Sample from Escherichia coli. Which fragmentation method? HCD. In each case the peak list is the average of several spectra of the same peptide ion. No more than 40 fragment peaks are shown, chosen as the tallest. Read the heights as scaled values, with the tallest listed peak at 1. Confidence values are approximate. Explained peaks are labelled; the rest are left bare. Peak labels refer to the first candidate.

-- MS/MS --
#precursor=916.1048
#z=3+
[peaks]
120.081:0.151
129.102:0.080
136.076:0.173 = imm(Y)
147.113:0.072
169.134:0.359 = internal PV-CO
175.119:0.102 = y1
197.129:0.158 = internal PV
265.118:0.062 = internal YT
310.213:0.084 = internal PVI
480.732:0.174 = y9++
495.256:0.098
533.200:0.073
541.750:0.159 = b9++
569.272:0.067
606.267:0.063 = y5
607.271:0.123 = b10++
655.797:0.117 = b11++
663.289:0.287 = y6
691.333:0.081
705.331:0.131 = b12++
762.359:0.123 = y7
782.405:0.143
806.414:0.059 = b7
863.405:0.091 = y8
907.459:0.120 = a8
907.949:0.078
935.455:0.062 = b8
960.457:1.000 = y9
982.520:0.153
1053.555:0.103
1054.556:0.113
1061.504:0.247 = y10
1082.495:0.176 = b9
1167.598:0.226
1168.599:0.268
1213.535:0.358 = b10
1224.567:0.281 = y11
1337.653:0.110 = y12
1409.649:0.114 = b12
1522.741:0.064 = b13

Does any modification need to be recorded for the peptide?
Yes. On the peptide: oxidation on M9 and carbamidomethylation on C22.

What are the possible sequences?
LVNNHLDEM(+15.99)MPVIYTPTVGAAC(+57.02)ER, probability 98%

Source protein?
NAD-dependent malic enzyme (maeA, P26616), residues 91 to 114.

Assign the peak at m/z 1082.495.
m/z 1082.495: b9, the first 9 residues (LVNNHLDEM), charge 1+.